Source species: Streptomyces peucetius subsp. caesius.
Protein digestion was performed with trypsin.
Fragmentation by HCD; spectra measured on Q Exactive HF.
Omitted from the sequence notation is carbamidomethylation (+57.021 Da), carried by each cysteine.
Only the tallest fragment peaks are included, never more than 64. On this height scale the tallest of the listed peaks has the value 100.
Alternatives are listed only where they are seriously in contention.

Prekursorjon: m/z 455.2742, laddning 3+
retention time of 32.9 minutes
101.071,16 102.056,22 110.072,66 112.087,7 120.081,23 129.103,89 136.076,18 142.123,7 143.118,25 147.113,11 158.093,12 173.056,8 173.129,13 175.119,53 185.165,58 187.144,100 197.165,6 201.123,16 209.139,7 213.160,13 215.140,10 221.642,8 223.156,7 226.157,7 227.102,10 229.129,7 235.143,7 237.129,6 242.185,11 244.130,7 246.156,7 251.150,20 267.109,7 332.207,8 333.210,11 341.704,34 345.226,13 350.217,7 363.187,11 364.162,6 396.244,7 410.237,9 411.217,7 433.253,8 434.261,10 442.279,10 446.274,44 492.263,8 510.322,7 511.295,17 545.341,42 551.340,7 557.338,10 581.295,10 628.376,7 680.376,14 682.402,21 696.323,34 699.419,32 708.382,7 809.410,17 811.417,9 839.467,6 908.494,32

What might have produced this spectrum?
TLKLPEHVTVAR
ID confidence: very strong, 99%
Other candidates: none

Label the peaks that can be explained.
imm(E) 102.056
imm(H) 110.072
imm(R-NH3) 112.087
y1-NH3 158.093
int. VT-CO 173.129
y1 175.119
a2 187.144
int. VT 201.123
b2 215.140
int. PE 227.102
y2-NH3 229.129
int. LK 242.185
y2 246.156
int. EH 267.109
b6^2 341.704
y3 345.226
int. PEH 364.162
b7^2 410.237
y4 446.274
y9^2 511.295
y5 545.341
precursor^2 682.402
y8 908.494

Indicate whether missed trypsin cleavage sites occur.
The peptide has 1, after K3.

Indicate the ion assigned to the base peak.
Peak at m/z 187.144, assigned a2: the first 2 residues (TL), charge 1+, minus CO.